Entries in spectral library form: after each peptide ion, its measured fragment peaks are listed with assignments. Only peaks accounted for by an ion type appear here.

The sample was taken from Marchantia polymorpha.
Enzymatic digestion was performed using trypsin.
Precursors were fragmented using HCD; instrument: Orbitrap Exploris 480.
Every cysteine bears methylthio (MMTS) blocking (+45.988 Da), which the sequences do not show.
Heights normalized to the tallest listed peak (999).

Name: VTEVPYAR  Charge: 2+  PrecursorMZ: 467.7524
136.075  41 [immonium Y]
158.092  45 [y1-NH3]
173.128  338 [a2]
175.119  254 [y1]
183.113  381 [b2-H2O]
201.123  232 [b2]
203.102  68 [internal TE-CO]
213.087  49 [internal TE-H2O]
229.118  23 [internal EV]
229.129  25 [y2-NH3]
231.097  220 [internal TE]
233.127  66 [internal PY-CO]
246.156  34 [y2]
253.639  69 [y4++]
261.123  64 [internal PY]
312.155  266 [b3-H2O]
330.165  92 [b3]
332.160  52 [internal PYA]
409.219  38 [y3]
489.244  157 [y4-NH3]
506.271  999 [y4]
605.339  333 [y5]
716.371  42 [y6-H2O]
734.382  527 [y6]
835.430  303 [y7]
Estimated probability: 0.99

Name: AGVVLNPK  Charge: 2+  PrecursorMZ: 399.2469
129.066  174 [b2]
129.102  367 [y1-H2O]
130.086  46 [y1-NH3]
147.113  128 [y1]
157.097  82 [internal GV]
171.149  210 [internal VV-CO]
185.165  56 [internal VL-CO]
199.144  76 [internal VV]
200.139  37 [a3]
213.159  82 [internal VL]
226.155  126 [y2-H2O]
228.134  275 [b3]
244.165  999 [y2]
256.165  87 [internal GVV]
285.683  40 [y5++]
299.207  32 [a4]
312.228  20 [internal VVL]
327.202  90 [b4]
335.218  13 [y6++]
340.198  15 [y3-H2O]
341.181  134 [y3-NH3]
358.208  321 [y3]
369.248  27 [internal GVVL]
426.270  18 [internal VVLN]
454.266  45 [y4-NH3]
471.292  543 [y4]
553.333  13 [y5-NH3]
570.360  842 [y5]
669.428  116 [y6]
726.450  218 [y7]
Estimated probability: 0.99